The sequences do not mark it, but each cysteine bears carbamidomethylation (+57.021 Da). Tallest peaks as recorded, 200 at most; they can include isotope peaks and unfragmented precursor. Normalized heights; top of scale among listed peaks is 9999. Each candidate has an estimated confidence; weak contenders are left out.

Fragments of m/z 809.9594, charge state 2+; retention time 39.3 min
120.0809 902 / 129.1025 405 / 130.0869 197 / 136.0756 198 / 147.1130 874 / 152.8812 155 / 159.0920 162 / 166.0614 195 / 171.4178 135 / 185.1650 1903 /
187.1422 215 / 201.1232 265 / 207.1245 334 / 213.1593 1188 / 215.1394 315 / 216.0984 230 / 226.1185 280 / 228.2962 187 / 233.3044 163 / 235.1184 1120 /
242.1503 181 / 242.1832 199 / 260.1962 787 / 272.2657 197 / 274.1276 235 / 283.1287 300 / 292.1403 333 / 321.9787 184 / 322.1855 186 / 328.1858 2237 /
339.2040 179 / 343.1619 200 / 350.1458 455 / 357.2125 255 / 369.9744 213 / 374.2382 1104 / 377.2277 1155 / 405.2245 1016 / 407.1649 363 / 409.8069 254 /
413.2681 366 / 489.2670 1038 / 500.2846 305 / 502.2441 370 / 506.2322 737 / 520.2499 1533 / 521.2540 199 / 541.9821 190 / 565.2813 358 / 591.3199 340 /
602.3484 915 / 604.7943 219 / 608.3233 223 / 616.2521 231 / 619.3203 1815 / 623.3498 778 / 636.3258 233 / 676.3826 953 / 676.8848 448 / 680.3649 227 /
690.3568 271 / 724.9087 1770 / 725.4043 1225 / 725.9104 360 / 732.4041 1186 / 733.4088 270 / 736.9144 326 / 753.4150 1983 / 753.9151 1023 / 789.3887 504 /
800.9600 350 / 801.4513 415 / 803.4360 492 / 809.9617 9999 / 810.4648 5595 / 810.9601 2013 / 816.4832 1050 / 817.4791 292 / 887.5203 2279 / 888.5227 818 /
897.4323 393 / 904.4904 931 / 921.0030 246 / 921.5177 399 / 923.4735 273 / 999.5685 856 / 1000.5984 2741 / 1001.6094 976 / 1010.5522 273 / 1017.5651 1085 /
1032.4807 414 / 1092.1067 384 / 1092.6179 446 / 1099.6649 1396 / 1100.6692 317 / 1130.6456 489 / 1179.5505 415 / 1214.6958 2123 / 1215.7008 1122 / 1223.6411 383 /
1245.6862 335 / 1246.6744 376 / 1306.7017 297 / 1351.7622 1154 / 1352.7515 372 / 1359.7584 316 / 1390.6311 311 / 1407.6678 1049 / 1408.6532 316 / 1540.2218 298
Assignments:
- 147.1130: y1+
- 260.1962: y2+
- 374.2382: y3+
- 489.2670: y4+
- 602.3484: y5+
- 816.4832: y7+
- 887.5203: y8+
- 1000.5984: y9+
- 1099.6649: y10+
- 1214.6958: y11+
- 1351.7622: y12+
- 676.3826: y12++
- 724.9087: y13++
- 753.4150: y14++
- 405.2245: b4+
- 520.2499: b5+
- 619.3203: b6+
- 732.4041: b7+
- 803.4360: b8+
- 904.4904: b9+
- 1017.5651: b10+
- 1130.6456: b11+
- 1245.6862: b12+
- 623.3498: b12++
- 680.3649: b13++
- 736.9144: b14++
- 129.1025: y1-H2O+
- 130.0869: y1-NH3+
- 357.2125: y3-NH3+
- 502.2441: b5-H2O+
- 999.5685: b10-H2O+
- 500.2846: b10-H2O++
- 377.2277: a4+
- 800.9600: parent-H2O++
- 801.4513: parent-NH3++
- 809.9617: parent++
- 185.1650: internal-VL-CO
- 187.1422: internal-TL-CO
- 207.1245: internal-PH-CO
- 213.1593: internal-VL
- 215.1394: internal-TL
- 235.1184: internal-PH
- 292.1403: internal-GPH
- 328.1858: internal-DVL
- 343.1619: internal-LN(deam)N
- 350.1458: internal-PHD
- 407.1649: internal-GPHD
- 521.2540: b5+ isotope
- 676.8848: y12++ isotope
- 725.4043: y13++ isotope
- 725.9104: y13++ 2nd isotope
- 733.4088: b7+ isotope
- 753.9151: y14++ isotope
- 810.4648: parent++ isotope
- 810.9601: parent++ 2nd isotope
- 817.4791: y7+ isotope
- 888.5227: y8+ isotope
- 1001.6094: y9+ isotope
- 1100.6692: y10+ isotope
- 1215.7008: y11+ isotope
Best hit: IGPHDVLATLLN(deam)NLK, 0.99
Modified residues: deamidation on N12; Chemical formula: C73H123N19O22; Calculated mass: 1617.9090 Da; Bond coverage: 14 of 14; Protein match: Splicing factor 3B subunit 1 (SF3B1, O75533)

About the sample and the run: Source species: Homo sapiens. Recorded for this sample: run type: fraction series; strain: Hep3B; material: cells; health: hepatocellular carcinoma; method: Q Exactive, data-dependent LC-MS/MS; fraction: fraction 21. Which fragmentation method? HCD.